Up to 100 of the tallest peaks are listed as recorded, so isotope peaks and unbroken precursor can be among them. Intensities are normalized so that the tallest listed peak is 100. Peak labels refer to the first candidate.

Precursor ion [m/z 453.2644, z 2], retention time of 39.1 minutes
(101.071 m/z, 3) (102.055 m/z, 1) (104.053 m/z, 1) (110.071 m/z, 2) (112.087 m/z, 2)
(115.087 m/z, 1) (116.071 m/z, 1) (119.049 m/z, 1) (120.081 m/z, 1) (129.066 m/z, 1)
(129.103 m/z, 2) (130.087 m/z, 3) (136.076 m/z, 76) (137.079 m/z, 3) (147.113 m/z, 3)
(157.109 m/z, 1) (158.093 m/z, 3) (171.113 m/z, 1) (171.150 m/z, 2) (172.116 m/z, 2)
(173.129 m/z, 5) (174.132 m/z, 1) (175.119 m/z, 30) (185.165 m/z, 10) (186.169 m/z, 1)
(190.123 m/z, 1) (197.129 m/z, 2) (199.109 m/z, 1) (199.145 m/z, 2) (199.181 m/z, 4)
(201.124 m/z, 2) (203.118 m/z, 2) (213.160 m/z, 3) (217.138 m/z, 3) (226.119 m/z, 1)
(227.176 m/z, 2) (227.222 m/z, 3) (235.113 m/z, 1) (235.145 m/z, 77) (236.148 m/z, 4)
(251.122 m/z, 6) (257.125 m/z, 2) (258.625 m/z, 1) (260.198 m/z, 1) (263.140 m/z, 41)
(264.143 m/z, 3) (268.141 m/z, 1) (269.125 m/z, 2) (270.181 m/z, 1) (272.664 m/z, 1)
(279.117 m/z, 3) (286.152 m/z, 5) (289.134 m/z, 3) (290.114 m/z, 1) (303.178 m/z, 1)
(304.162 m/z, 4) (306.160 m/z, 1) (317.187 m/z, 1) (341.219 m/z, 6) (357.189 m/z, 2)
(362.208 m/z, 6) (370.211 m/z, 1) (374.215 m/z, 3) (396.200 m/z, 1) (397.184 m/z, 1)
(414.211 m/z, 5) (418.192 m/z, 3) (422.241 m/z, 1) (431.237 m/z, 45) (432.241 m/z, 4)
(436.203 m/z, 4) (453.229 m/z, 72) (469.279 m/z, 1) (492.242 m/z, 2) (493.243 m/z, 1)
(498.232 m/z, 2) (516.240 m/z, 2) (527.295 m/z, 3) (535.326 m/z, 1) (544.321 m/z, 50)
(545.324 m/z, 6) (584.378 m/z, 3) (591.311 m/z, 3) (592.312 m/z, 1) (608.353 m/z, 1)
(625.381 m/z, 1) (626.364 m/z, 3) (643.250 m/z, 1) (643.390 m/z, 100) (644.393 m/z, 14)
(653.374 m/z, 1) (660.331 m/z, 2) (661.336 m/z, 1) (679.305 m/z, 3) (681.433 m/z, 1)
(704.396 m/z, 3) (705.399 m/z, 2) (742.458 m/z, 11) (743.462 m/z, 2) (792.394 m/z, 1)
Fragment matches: 175.12 y1+ | 303.18 y2+ | 374.22 y3+ | 431.24 y4+ | 544.32 y5+ | 272.66 y5++ | 643.39 y6+ | 742.46 y7+ | 263.14 b2+ | 362.21 b3+ | 157.11 y1-H2O+ | 158.09 y1-NH3+ | 286.15 y2-NH3+ | 357.19 y3-NH3+ | 414.21 y4-NH3+ | 527.30 y5-NH3+ | 626.36 y6-NH3+ | 235.15 a2+ | 129.07 internal-GA | 171.11 internal-IG | 171.15 internal-VV-CO | 185.17 internal-VI-CO | 199.15 internal-VV | 213.16 internal-VI | 257.13 internal-GAQ | 270.18 internal-VIG | 341.22 internal-VIGA | 370.21 internal-IGAQ | 101.07 imm Q | 112.09 imm R-NH3 | 136.08 imm Y | 137.08 imm Y iso1 | 186.17 internal-VI-CO iso1 | 236.15 a2+ iso1 | 264.14 b2+ iso1 | 432.24 y4+ iso1 | 545.32 y5+ iso1 | 644.39 y6+ iso1 | 743.46 y7+ iso1
What it could be:
1. YVVIGAQR - almost certain
Monoisotopic mass: 904.5131 Da
Precursor error: +1.3 ppm
Bond coverage: 7 of 7
Protein match: Transferrin receptor protein 1 (tfr1b, A0AB32TIL0)
Location: 408-415
Observed mass: 904.514 Da
Residues the ladder does not order: none

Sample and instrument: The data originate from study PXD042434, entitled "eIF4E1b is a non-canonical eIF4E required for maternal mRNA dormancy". This sample is of Danio rerio origin. Digestion protease: trypsin. Precursors were fragmented using HCD.